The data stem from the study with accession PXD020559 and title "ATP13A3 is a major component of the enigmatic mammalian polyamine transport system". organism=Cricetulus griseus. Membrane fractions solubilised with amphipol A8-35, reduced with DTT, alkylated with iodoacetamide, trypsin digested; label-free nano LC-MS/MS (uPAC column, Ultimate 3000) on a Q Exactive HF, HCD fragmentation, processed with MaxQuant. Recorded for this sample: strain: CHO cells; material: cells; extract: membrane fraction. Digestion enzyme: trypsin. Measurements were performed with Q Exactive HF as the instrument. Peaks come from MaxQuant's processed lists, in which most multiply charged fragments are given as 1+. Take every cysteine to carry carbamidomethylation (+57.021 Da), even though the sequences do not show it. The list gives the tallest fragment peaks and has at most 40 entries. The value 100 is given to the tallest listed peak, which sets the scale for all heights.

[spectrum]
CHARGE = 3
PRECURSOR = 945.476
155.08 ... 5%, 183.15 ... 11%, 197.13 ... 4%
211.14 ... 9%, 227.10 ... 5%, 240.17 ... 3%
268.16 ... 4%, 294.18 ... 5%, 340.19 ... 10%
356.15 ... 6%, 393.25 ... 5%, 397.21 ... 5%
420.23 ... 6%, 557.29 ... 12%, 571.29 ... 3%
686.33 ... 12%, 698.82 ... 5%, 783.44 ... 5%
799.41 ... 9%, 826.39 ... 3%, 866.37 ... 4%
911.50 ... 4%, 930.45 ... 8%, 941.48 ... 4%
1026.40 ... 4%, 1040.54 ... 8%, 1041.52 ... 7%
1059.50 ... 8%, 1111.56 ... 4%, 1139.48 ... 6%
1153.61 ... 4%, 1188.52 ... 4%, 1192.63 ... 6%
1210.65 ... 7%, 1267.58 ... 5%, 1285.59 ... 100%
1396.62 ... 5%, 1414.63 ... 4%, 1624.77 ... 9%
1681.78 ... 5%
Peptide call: VPLTVCLQELGPLEPEEMIEHCLK
Probability: 0.99
PTMs: only the fixed ones
Chemical formula: C124H204N30O39S3
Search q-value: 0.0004
Protein's organism: Cricetulus griseus
Observed mass: 2833.406 Da
Fragment annotation: 1285.59 -> y(10); 686.33 -> y(5); 557.29 -> y(4); 183.15 -> int(PL-28); 340.19 -> int(PLE); 1624.77 -> y(13); 799.41 -> y(6); 211.14 -> int(PL); 930.45 -> y(7); 1059.50 -> y(8); 1040.54 -> b(9); 1210.65 -> b(11); 1192.63 -> b(11)-18; 356.15 -> int(EPE); 420.23 -> y(3); 397.21 -> int(ELGP); 393.25 -> b(4)-18; 783.44 -> b(7); 1681.78 -> y(14); 1396.62 -> y(11)-18; 698.82 -> y(11)-18(2+); 1267.58 -> y(10)-18; 227.10 -> int(EP); 155.08 -> int(GP); 911.50 -> b(8); 197.13 -> b(2); 1414.63 -> y(11); 268.16 -> int(LGP); 1188.52 -> y(9); 571.29 -> int(PLTVC)